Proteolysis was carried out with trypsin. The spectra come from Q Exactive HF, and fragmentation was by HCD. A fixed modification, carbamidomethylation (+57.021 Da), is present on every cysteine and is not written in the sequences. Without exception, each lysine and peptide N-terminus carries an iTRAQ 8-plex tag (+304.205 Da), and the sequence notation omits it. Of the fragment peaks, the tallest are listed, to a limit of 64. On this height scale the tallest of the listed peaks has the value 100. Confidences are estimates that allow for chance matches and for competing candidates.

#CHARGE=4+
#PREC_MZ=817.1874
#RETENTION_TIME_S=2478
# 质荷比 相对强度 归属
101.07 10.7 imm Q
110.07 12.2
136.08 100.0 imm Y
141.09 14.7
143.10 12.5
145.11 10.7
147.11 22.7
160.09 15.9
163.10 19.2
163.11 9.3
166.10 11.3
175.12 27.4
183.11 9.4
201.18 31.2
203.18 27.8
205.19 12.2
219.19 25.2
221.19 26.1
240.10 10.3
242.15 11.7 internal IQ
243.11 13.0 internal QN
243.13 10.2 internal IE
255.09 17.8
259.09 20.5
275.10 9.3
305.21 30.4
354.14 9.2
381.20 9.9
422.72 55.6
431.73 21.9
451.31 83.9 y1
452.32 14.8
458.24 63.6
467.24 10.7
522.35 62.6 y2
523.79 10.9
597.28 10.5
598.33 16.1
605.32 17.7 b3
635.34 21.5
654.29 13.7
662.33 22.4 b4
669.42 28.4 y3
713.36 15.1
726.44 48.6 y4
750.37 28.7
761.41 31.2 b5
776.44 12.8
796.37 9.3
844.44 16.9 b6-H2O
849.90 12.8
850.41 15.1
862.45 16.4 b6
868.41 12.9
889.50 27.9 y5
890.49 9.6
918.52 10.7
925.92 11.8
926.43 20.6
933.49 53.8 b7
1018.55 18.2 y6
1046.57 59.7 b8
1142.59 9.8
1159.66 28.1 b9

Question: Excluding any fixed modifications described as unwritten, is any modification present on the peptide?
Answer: Modifications to report: none.

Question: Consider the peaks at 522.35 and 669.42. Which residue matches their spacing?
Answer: Taking the difference yields 147.07, in agreement with phenylalanine (F), residue mass 147.07.

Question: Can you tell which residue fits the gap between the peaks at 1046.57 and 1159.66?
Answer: Observed 113.09, residue mass 113.08, matched to leucine or isoleucine (L/I).

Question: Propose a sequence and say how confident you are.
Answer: GNEGVTALIQQNQGSIGYIEYGFAK 99%

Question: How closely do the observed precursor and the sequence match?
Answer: Theoretical m/z = 817.1883, thus error = -1.1 ppm.

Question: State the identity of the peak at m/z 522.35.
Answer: m/z 522.35 is identified as y2, representing the last 2 residues (AK), charge 1+.

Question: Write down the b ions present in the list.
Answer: b3, b4, b5, b6, b7, b8 and b9.